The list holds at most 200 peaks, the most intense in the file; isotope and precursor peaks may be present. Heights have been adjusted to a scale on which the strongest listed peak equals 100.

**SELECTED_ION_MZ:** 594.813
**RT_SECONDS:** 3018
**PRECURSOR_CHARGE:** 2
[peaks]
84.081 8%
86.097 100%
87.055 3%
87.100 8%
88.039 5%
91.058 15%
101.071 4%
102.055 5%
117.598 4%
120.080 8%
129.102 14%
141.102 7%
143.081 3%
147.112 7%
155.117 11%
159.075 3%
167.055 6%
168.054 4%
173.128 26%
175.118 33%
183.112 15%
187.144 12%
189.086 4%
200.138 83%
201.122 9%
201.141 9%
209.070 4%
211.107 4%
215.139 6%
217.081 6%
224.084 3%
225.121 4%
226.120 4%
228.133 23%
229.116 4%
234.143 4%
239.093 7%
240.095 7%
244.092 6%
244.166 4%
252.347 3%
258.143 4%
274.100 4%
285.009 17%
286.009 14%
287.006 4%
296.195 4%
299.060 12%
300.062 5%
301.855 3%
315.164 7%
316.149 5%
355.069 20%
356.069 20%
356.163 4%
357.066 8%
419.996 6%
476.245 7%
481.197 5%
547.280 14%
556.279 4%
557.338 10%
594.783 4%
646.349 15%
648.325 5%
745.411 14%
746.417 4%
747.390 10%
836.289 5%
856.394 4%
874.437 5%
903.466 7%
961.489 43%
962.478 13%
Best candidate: NISEVVASVDR
Reliability: confident, 99%
Alternative assignments: nothing close
Calculated monoisotopic mass: 1187.6146 Da | Explained intensity: 56% | Bonds covered: 7 of 10 | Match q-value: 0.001 | Protein match: tRNA-splicing ligase RtcB (rtcB, A0A0K2GFB1) | Position in protein: 455-465 | Species: Nitrospira moscoviensis | Order not shown by the fragments: N1-I2, S8-D10
Matched peaks:
immonium L/I 86.10
a1 87.06
immonium L/I isotope 87.10
immonium D 88.04
immonium E 102.06
internal AS 159.08
internal IS-28 173.13
y1 175.12
internal IS-18 183.11
internal SE-28 189.09
a2 200.14
internal IS 201.12
a2 isotope 201.14
b2-17 211.11
internal SE 217.08
b2 228.13
internal EV 229.12
internal VAS 258.14
b3 315.16
internal SEV 316.15
y4 476.25
y5 547.28
y6 646.35
y7 745.41
y7 isotope 746.42
y9 961.49

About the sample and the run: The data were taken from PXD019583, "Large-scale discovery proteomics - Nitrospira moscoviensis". This one is from Nitrospira moscoviensis. Digest: trypsin. Measurements were performed with Q Exactive as the instrument.